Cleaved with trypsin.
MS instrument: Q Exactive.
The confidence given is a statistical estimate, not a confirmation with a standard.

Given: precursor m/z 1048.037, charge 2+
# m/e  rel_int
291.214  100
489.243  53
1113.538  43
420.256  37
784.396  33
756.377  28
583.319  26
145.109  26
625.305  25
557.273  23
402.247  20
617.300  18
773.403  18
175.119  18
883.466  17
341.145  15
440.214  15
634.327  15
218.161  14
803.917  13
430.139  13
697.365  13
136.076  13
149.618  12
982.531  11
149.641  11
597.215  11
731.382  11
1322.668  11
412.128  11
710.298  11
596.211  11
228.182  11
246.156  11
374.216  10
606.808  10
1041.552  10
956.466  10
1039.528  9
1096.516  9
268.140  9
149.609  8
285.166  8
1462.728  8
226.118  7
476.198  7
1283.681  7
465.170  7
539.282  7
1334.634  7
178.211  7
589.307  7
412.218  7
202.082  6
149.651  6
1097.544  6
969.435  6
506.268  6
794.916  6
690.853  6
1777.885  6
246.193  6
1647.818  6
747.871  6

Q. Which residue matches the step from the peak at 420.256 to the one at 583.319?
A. Delta = 163.063; match: tyrosine (Y) (residue mass 163.063).

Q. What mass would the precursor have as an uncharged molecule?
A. First m/z − 1.00728, then × 2: 2094.059 Da.

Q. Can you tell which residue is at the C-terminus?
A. It is lysine (K).

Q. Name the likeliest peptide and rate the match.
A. (itraq4)-TQDQRPQDVVSNYEK(itraq4) (99%)

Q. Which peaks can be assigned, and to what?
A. 136.08 Y immonium | 145.11 cleaved tag | 202.08 int. SN | 218.16 a1 | 226.12 int. PQ | 246.16 b1 | 285.17 int. QR | 291.21 y1 | 341.15 int. PQD | 374.22 b2 | 402.25 y2-H2O | 420.26 y2 | 440.21 int. PQDV | 489.24 b3 | 539.28 int. PQDVV | 557.27 b8^2 | 583.32 y3 | 589.31 a4 | 606.81 b9^2 | 617.30 b4 | 690.85 b11-H2O^2 | 697.37 y4 | 731.38 y11-NH3^2 | 747.87 b12-H2O^2 | 756.38 b5-NH3 | 773.40 b5 | 784.40 y5 | 794.92 y12-H2O^2 | 803.92 y12^2 | 883.47 y6 | 982.53 y7 | 1039.53 parent-NH3^2 | 1096.52 b8-NH3 | 1113.54 b8 | 1322.67 y10